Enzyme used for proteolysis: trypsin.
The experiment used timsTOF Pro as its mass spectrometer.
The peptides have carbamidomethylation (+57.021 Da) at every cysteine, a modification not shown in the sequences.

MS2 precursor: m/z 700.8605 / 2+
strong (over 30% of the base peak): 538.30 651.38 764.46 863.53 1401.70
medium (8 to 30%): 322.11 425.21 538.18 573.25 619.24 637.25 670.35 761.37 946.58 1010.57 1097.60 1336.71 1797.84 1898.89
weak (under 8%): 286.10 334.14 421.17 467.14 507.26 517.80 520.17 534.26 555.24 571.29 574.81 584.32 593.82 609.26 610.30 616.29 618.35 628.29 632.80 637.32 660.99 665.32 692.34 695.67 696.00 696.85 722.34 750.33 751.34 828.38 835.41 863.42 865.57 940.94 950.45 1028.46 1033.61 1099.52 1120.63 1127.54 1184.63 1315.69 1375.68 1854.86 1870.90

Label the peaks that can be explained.
b3-H2O: 286.10
int(SSM[+15.9949]): 322.11
int(SM[+15.9949]V): 334.14
y3: 425.21
b5-H2O: 520.17
b5: 538.18
y4: 538.30
b6-CH4SO: 573.25
a6: 609.26
b6-H2O: 619.24
b6: 637.25
y5: 651.38
precursor-NH3++: 692.34
a7: 722.34
b7: 750.33
y6: 764.46
b8: 863.42
y7: 863.53
y8-CH4SO: 946.58
y8: 1010.57
y9-CH4SO: 1033.61
y9: 1097.60
y10-CH4SO: 1120.63
y10: 1184.63

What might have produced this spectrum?
SESSM[+15.9949]VIIIYSR [99%]

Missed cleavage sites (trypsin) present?
Count: 0.

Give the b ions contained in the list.
b5, b6, b7 and b8.

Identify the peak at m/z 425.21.
The annotation at m/z 425.21 is y3, which stands for the last 3 residues (YSR), charge 1+.

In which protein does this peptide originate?
Complement component 6, duplicate 2 (c6, A0A674AXB7, Salmo trutta), residues 483 to 494.